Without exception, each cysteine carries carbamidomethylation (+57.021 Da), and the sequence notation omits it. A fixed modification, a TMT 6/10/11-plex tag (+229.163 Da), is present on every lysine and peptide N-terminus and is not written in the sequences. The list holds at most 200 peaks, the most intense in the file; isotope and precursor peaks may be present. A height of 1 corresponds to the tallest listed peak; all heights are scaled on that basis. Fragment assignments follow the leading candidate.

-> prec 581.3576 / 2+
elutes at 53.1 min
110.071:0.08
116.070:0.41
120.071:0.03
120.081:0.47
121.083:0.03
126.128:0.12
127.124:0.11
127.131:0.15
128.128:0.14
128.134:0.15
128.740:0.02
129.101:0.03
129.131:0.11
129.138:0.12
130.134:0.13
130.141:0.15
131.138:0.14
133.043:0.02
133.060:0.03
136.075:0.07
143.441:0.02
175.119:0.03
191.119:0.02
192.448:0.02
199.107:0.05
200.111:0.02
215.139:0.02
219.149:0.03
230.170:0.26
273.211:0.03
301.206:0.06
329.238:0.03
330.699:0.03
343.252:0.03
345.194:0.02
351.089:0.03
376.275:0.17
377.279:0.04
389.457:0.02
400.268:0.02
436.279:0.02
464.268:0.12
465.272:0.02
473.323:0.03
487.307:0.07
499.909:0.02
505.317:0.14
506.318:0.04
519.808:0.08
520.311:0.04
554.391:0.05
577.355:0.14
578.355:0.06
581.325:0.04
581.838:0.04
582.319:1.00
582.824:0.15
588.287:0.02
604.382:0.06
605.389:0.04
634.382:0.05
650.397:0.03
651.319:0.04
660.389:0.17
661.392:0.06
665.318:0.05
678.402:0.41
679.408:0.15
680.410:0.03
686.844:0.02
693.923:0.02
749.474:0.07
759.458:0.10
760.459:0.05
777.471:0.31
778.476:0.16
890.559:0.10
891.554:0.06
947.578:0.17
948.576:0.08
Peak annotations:
116.070 y1 +P
215.139 y2 +V
301.206 b1 +A
464.268 b2 +Y
577.355 b3 +L
678.402 b4 +T
777.471 b5 +V
890.559 b6 +L
947.578 b7 +G
660.389 b4-H2O
759.458 b5-H2O
273.211 a1
436.279 a2
749.474 a5
136.075 Imm-Y
230.170 tag ion
126.128 reporter
127.124 reporter
127.131 reporter
128.128 reporter
128.134 reporter
129.131 reporter
129.138 reporter
130.134 reporter
130.141 reporter
131.138 reporter
465.272 b2 isotope
578.355 b3 isotope
661.392 b4-H2O isotope
679.408 b4 isotope
680.410 b4 2nd isotope
760.459 b5-H2O isotope
778.476 b5 isotope
948.576 b7 isotope
Proposed sequence: AYLTVLGVP - 0.99
Modifications: only the fixed ones
Molecular formula: C53[13C]4H93N10[15N]O14
Matched intensity: 56%
Bond coverage: 8 of 8
Source protein: Cell adhesion molecule 2 (CADM2, Q8N3J6)
Location: 116-124
Species: Homo sapiens
Order not shown by the fragments: none

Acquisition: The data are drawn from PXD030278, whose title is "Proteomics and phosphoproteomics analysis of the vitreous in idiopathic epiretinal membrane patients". The sample was sourced from Homo sapiens. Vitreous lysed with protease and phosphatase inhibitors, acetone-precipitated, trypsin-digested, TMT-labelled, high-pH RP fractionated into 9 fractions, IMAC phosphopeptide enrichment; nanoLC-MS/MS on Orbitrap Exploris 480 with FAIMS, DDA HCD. Conditions of this sample: material: vitreous humor. Proteins were digested with trypsin. Spectra from Orbitrap Exploris 480, fragmentation method HCD.